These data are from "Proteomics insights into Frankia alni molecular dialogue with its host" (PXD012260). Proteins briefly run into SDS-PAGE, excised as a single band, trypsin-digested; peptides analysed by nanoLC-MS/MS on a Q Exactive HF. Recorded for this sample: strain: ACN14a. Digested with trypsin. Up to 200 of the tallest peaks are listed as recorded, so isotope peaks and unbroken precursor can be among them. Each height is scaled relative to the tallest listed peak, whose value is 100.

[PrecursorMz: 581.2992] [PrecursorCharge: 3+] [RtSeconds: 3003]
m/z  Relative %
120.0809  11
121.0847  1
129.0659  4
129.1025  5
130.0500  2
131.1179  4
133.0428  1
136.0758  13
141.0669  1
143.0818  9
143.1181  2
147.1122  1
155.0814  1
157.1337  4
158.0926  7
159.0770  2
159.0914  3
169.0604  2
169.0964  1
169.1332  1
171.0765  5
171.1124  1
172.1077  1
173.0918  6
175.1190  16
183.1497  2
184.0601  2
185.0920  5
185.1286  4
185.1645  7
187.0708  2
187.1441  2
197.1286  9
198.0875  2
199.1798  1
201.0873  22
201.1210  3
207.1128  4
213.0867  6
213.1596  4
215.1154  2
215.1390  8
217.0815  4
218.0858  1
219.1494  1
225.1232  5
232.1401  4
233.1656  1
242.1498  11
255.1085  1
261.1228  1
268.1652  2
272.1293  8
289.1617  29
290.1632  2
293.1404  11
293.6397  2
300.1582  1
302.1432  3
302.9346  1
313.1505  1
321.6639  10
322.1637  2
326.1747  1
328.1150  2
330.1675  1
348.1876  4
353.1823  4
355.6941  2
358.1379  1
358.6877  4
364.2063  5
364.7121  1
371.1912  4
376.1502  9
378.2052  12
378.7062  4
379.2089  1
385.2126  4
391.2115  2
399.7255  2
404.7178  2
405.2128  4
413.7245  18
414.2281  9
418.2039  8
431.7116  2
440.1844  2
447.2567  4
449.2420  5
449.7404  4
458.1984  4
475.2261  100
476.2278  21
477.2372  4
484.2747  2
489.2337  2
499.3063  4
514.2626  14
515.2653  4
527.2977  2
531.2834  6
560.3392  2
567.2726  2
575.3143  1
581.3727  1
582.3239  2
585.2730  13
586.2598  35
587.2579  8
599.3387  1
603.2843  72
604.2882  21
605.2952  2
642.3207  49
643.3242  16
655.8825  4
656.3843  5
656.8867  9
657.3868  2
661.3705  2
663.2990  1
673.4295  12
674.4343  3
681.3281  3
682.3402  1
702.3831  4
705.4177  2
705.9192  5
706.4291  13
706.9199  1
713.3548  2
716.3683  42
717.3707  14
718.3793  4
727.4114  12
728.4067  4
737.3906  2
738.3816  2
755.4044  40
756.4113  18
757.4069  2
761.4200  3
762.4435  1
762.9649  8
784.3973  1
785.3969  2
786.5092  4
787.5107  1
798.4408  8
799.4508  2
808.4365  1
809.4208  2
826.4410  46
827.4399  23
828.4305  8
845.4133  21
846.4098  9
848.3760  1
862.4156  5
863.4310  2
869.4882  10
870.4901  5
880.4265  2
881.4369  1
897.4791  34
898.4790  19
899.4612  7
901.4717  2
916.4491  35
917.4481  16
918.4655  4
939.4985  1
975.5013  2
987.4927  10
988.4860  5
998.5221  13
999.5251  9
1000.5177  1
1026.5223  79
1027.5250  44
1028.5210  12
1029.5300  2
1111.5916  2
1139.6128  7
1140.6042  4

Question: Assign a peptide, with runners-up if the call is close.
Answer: DRLEQLAAEIQGEGGR 99%

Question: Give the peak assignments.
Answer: 475.2261 y5 | 1026.5223 b9 | 603.2843 y6 | 642.3207 b5 | 826.4410 b7 | 1027.5250 b9 isotope | 716.3683 y7 | 755.4044 b6 | 916.4491 y9 | 586.2598 y6-NH3 | 897.4791 b8 | 289.1617 y3 | 827.4399 b7 isotope | 201.0873 internal AE | 476.2278 y5 isotope | 845.4133 y8 | 604.2882 y6 isotope | 898.4790 b8 isotope | 413.7245 b7++ | 756.4113 b6 isotope | 643.3242 b5 isotope | 175.1190 y1 | 917.4481 y9 isotope | 717.3707 y7 isotope | 514.2626 b4 | 585.2730 y6-H2O | 998.5221 a9 | 1028.5210 b9 2nd isotope | 727.4114 a6 | 378.2052 b6++ | 293.1404 y6-H2O++ | 242.1498 internal QL | 869.4882 a8 | 321.6639 b5++ | 987.4927 y10 | 414.2281 b7++ isotope | 846.4098 y8 isotope | 999.5251 a9 isotope | 143.0818 internal AA | 418.2039 y4 | 587.2579 y6-NH3 isotope | 1139.6128 b10 | 158.0926 y1-NH3 | 173.0918 internal AE-CO | 449.2420 b8++ | 870.4901 a8 isotope | 458.1984 y5-NH3 | 232.1401 y2 | 185.1286 internal LA | 405.2128 b7-NH3++ | 157.1337 internal LA-CO | 449.7404 b8++ isotope | 515.2653 b4 isotope | 378.7062 b6++ isotope | 718.3793 y7 2nd isotope | 353.1823 internal LEQ-H2O | 358.6877 y7++ | 371.1912 internal LEQ | 302.1432 y6++ | 809.4208 b7-NH3 | 293.6397 y6-H2O++ isotope | 738.3816 b6-NH3 | 605.2952 y6 2nd isotope | 527.2977 internal RLEQ | 215.1154 y2-NH3 | 290.1632 y3 isotope | 404.7178 b7-H2O++ | 737.3906 b6-H2O | 484.2747 internal LEQL | 187.0708 internal GE | 1029.5300 b9 3rd isotope | 159.0770 internal GE-CO | 322.1637 b5++ isotope | 169.0604 internal GE-H2O | 255.1085 b2-NH3 | 313.1505 b5-NH3++ | 808.4365 b7-H2O | 379.2089 b6++ 2nd isotope

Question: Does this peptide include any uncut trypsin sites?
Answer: 1, located after R2.

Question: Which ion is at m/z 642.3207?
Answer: The signal at m/z 642.3207 is annotated b5: the first 5 residues (DRLEQ), charge 1+.

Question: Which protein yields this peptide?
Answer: Clavaldehyde dehydrogenase (cad, Q0RGK7), residues 38 to 53.